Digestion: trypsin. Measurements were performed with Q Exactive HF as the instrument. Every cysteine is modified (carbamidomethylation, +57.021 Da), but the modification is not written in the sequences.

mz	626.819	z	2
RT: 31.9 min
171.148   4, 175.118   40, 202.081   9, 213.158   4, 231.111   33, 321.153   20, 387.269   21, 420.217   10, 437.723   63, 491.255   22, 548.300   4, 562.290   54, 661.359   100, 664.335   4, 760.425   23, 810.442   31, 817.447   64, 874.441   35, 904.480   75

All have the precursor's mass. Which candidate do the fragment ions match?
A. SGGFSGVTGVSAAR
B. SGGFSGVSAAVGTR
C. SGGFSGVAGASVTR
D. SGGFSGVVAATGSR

Selected: D, SGGFSGVVAATGSR.

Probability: 0.99
Peaks accounted for: 661.36 is y7; 904.48 is y10; 817.45 is y9; 562.29 is y6; 175.12 is y1; 760.43 is y8; 491.26 is y5; 420.22 is y4; 202.08 is b3